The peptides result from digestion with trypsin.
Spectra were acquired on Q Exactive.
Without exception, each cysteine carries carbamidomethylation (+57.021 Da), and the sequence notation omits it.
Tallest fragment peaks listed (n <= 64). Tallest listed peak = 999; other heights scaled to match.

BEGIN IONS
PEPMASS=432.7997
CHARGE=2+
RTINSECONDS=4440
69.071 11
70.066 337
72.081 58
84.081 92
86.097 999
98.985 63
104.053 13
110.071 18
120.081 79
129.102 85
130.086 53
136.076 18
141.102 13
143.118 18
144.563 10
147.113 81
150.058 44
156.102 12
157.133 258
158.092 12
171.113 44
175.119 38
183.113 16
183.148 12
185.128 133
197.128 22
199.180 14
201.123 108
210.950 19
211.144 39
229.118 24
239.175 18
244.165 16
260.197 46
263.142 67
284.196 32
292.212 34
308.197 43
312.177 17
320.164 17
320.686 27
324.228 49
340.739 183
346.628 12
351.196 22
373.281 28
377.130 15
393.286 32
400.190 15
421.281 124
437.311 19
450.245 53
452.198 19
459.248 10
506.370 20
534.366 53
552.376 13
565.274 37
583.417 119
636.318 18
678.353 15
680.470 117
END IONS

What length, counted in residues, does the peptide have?
Length: 8 residues.

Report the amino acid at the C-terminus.
It is lysine (K).

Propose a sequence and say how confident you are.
{"LAPPLIIK": 0.95}

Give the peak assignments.
147.113 -> y_1+; 260.197 -> y_2+; 373.281 -> y_3+; 583.417 -> y_5+; 292.212 -> y_5++; 680.470 -> y_6+; 340.739 -> y_6++; 185.128 -> b_2+; 129.102 -> y_1-H2O+; 130.086 -> y_1-NH3+; 157.133 -> a_2+; 183.148 -> int. PL-CO; 211.144 -> int. PL; 308.197 -> int. PPL; 324.228 -> int. PLI; 421.281 -> int. PPLI; 437.311 -> int. PLII; 534.366 -> int. PPLII; 70.066 -> P immonium; 84.081 -> K-NH3 immonium; 86.097 -> L/I immonium

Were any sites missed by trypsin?
It has none.

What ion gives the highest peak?
m/z 86.097, ion L/I immonium, the immonium ion of leucine or isoleucine.

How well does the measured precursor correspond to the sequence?
With a calculated m/z of 432.7995, the error comes to +0.5 ppm.

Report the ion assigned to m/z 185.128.
m/z 185.128 is due to b_2+, that is, the first 2 residues (LA), charge 1+.